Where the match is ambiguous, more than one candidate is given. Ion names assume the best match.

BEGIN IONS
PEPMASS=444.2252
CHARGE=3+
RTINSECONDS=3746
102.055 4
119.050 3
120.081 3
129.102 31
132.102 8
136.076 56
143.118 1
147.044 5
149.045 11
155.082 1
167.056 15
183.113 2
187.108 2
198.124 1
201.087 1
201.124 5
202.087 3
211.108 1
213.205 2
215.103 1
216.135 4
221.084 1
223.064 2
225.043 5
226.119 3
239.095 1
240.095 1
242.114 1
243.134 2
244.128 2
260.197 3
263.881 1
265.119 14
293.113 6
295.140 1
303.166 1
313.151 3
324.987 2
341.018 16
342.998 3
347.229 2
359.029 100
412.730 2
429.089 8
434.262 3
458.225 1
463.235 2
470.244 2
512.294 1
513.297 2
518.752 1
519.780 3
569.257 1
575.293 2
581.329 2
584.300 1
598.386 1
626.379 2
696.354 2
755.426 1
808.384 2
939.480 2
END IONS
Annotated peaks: 132.102 y1+ | 260.197 y2+ | 347.229 y3+ | 434.262 y4+ | 581.329 y5+ | 696.354 y6+ | 412.730 y7++ | 939.480 y8+ | 470.244 y8++ | 519.780 y9++ | 584.300 y10++ | 293.113 b2+ | 575.293 y10-H2O++ | 265.119 a2+ | 303.166 int. SSK | 458.225 int. VDKD | 102.055 imm. E | 120.081 imm. F | 136.076 imm. Y
Leading candidate: YEVDKDFSSKL [confident, 99%]
Bond coverage: 10 of 10 | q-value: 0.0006 | Protein match: Endoplasmic reticulum-Golgi intermediate compartment protein 2 (ERGIC2, Q96RQ1) | Neutral mass: 1329.654 Da | Order not shown by the fragments: none

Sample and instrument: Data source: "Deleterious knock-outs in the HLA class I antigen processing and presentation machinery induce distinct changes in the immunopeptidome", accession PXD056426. Material from Homo sapiens was analysed. HLA-I complexes immunoprecipitated with cross-linked W6/32 antibody from 10^8 cells, C18 desalting, iRT spike-in; Easy-nLC 1200 with 450 mm C18 column, 120 min gradient, Q Exactive HF-X, DDA Top20 and DIA. Recorded for this sample: strain: HAP1; material: cultured cells; extract: HLA class I immunopeptides (W6/32 immunoprecipitation). Protease: none. MS2 fragmentation method: HCD.